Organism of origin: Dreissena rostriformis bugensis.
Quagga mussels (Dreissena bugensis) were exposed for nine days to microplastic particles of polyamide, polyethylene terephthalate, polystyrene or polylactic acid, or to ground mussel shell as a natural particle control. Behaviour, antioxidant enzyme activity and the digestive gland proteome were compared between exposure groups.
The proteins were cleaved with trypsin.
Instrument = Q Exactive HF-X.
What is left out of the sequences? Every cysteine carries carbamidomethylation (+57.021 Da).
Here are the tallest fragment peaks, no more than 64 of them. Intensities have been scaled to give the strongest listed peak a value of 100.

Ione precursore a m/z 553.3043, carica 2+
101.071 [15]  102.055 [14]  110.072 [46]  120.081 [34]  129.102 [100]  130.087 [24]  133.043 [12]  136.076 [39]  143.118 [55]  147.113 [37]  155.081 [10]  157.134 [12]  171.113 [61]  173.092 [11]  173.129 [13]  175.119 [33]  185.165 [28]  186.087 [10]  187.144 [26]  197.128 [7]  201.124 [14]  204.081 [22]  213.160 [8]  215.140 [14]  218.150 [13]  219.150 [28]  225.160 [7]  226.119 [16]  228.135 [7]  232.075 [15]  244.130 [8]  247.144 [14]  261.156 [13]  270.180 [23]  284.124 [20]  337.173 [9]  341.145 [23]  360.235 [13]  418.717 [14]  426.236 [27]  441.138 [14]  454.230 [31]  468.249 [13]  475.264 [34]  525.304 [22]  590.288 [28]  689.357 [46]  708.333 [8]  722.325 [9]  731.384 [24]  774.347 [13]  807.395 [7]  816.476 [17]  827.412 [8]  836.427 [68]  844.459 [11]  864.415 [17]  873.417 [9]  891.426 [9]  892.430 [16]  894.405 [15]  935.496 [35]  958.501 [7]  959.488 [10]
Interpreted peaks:
| m/z | ion |
|---|---|
| 120.081 | imm(F) |
| 129.102 | y1-H2O |
| 130.087 | y1-NH3 |
| 143.118 | a2 |
| 147.113 | y1 |
| 171.113 | b2 |
| 270.180 | b3 |
| 360.235 | y3 |
| 418.717 | y7++ |
| 468.249 | y8++ |
| 475.264 | y4 |
| 590.288 | y5 |
| 689.357 | y6 |
| 836.427 | y7 |
| 935.496 | y8 |
| 959.488 | b9 |
Best match: AVVFVDDRGK
Estimated probability: 99%
Modifications: none; Elemental formula: C49H80N14O15; Calculated monoisotopic mass: 1104.5928 Da; Error: +1.2 ppm; Share of listed intensity explained: 43%; Backbone bonds with an ion: 7 of 9; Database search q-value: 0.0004; Order not shown by the fragments: A1-V2, R8-G9